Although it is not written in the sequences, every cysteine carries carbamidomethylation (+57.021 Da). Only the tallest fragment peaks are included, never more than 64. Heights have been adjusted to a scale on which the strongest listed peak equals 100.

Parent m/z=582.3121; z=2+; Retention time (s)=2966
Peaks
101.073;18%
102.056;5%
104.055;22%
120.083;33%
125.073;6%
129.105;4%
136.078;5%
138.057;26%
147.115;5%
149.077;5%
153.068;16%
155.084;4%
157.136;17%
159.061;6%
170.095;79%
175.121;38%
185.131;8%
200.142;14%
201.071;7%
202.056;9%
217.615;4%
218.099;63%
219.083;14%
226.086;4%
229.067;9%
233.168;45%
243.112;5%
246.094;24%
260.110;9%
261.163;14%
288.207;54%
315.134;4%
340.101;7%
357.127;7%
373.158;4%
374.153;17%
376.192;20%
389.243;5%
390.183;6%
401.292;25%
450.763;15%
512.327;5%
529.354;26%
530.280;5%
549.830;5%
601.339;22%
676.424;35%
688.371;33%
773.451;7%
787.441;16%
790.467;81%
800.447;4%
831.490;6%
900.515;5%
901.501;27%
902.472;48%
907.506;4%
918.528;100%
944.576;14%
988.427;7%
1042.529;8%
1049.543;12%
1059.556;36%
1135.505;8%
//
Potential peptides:
1. NMQNFQLLR [99%]
Theoretical neutral mass: 1162.5917 Da | Mass error: +15.4 ppm | Matched intensity: 50% | Bonds covered: 7 of 8 | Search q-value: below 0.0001 | Neutral mass: 1162.610 Da
Peaks accounted for:
- y1, 175.121
- y2, 288.207
- y3, 401.292
- y4, 529.354
- y5, 676.424
- y6, 790.467
- y7, 918.528
- b2, 246.094
- b3, 374.153
- y4-17, 512.327
- y7-17, 901.501
- b2-17, 229.067
- b3-17, 357.127
- a2, 218.099
- int. QN, 243.112
- int. MQ, 260.110
- int. QNF, 390.183
- imm. Q, 101.073
- imm. M, 104.055
- imm. F, 120.083
Likely also present: IFDVSPTDIR [z=2] - b2 261.163, b3 376.192, y5 601.339, y6 688.371, y7 787.441, y8 902.472, y9 1049.543

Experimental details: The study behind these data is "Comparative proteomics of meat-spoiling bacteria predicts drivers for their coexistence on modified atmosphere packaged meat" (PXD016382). Sample details: material: bacterial cells; medium: meat simulation medium; time: exponential growth phase. Proteins were digested with trypsin. Measured on Q Exactive HF-X (HCD).